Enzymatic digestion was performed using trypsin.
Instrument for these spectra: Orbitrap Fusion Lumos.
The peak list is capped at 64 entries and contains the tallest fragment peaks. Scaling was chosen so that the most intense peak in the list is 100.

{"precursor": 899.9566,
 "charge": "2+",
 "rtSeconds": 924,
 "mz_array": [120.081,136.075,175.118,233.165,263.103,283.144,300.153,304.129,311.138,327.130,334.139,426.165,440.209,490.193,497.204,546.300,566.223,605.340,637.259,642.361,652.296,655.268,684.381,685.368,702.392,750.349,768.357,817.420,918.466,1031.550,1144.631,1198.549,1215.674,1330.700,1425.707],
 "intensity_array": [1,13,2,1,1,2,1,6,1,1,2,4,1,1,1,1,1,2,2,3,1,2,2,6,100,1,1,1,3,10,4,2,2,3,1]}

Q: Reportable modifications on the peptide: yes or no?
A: No, nothing to report.

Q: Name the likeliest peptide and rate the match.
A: GTYFDAIITDPPYGIR
Confidence: 99%
Competing matches: none found

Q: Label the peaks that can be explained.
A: immonium F (120.081), immonium Y (136.075), y1 (175.118), internal FD (263.103), internal YF-CO (283.144), internal DAI (300.153), b3-H2O (304.129), internal YF (311.138), internal FDA (334.139), internal YFD (426.165), internal YFDA (497.204), b5-H2O (566.223), y5 (605.340), b6-H2O (637.259), b6 (655.268), y6-NH3 (685.368), y6 (702.392), b7-H2O (750.349), b7 (768.357), y7 (817.420), y8 (918.466), y9 (1031.550), y10 (1144.631), y11 (1215.674), y12 (1330.700)